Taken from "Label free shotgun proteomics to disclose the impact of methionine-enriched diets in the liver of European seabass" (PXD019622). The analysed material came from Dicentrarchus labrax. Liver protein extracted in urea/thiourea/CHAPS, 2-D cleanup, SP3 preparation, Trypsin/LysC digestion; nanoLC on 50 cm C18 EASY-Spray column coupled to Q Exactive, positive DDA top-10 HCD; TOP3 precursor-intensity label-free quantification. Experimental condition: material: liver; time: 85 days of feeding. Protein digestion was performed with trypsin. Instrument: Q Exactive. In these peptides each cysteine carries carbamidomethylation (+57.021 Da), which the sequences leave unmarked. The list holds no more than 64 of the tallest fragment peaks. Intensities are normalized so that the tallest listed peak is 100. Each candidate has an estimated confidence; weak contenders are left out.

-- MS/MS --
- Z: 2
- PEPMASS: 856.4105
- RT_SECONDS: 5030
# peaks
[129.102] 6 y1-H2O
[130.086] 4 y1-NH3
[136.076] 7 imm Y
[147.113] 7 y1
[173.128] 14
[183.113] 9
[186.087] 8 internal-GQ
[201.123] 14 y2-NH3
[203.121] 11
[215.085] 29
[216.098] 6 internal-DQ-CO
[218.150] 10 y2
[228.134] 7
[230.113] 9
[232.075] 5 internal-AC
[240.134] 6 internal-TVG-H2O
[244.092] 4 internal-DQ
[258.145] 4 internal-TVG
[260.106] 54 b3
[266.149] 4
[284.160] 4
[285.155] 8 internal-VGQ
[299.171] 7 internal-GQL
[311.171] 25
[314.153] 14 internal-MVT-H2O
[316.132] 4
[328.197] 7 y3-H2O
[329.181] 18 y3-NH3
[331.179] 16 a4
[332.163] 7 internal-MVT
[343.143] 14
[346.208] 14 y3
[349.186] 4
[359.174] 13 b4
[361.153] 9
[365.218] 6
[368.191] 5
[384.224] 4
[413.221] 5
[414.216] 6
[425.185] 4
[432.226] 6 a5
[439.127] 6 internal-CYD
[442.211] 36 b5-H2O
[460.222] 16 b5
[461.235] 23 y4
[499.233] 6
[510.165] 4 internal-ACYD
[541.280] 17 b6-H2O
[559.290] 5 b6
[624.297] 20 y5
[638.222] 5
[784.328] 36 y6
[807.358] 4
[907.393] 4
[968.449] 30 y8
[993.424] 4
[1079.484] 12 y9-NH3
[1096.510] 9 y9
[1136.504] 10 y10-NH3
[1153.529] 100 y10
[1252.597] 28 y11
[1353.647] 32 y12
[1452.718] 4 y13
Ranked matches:
1. GAMVTVGQLACYDQAK [high]
Share of listed intensity explained: 76% | Cleavages seen: 12 of 15 | From protein: Mitochondrial dicarboxylate carrier (slc25a10b, A0A8P4GS38) | Neutral mass: 1710.806 Da | Stretches of unproven order: G1-M3, L9-A10